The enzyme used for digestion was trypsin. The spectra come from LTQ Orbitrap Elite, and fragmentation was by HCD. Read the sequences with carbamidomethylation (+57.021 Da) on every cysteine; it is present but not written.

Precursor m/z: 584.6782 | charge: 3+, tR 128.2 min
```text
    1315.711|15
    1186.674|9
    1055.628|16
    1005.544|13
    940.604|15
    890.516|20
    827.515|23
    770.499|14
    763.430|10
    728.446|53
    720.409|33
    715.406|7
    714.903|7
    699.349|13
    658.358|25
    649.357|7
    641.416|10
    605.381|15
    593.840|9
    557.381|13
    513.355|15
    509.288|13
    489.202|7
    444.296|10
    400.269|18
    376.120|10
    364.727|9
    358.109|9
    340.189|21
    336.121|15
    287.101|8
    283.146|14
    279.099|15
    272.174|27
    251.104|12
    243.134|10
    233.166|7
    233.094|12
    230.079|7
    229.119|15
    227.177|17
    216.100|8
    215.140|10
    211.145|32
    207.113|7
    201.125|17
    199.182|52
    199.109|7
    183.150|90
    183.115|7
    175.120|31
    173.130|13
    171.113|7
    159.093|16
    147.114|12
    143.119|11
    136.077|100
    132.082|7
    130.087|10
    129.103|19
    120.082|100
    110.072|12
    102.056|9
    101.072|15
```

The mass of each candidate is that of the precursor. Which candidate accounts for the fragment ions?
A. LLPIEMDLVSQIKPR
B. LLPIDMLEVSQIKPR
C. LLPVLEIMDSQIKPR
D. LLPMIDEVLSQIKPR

Option: A; peptide: LLPIEMDLVSQIKPR. Matching b and y ions: 17 for A, 13 for B, 10 for C and 11 for D.

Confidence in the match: firm
Peak labels:
175.120,y1+
272.174,y2+
400.269,y3+
513.355,y4+
641.416,y5+
728.446,y6+
364.727,y6++
827.515,y7+
940.604,y8+
1055.628,y9+
1186.674,y10+
593.840,y10++
1315.711,y11+
658.358,y11++
714.903,y12++
763.430,y13++
509.288,y13+++
227.177,b2+
649.357,y11-H2O++
199.182,a2+
340.189,int. PIE
358.109,int. EMD-H2O
376.120,int. EMD
489.202,int. IEMD
101.072,immonium Q
102.056,immonium E
715.406,y12++ 13C